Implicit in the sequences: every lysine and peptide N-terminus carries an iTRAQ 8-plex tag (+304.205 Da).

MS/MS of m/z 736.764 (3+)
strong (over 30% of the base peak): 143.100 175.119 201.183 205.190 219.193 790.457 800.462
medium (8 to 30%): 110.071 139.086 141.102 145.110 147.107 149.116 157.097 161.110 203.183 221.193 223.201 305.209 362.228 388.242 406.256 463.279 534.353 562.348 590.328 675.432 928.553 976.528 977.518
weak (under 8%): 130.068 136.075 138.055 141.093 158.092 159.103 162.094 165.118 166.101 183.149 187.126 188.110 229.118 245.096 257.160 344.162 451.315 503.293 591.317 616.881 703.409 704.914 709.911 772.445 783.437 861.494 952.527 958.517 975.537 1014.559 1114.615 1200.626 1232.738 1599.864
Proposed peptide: TGVIDADKPISTQVR
Probability: 99%
Elemental formula: C82[13C]14H166N26[15N]2O30; Bonds covered: 12 of 14; Species: Acanthochromis polyacanthus; Order taken from the database: T12-V14
Peak assignments: 800.46 = y7+; 175.12 = y1+; 790.46 = b5+; 562.35 = b3+; 976.53 = b7+; 463.28 = b2+; 590.33 = y5+; 406.26 = b1+; 305.21 = tag ion; 675.43 = b4+; 534.35 = a3+; 503.29 = y4+; 709.91 = y10++; 1232.74 = y8+; 616.88 = y8++; 703.41 = y6+; 958.52 = b7-H2O+; 861.49 = b6+; 772.45 = b5-H2O+; 158.09 = y1-NH3+; 257.16 = y2-NH3+; 783.44 = y7-NH3+; 704.91 = b8++

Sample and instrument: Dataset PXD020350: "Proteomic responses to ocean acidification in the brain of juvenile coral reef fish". The sample analysed here came from Acanthochromis polyacanthus. Sample details: material: whole brain; time: juvenile, 5 weeks old; extract: protein, tryptic peptides, SCX fractionated; mixed channels: control and elevated CO2 (short-term, long-term, inter-generational) for sensitive and tolerant parental phenotypes. Protein digestion was performed with trypsin. Instrument = Q Exactive HF.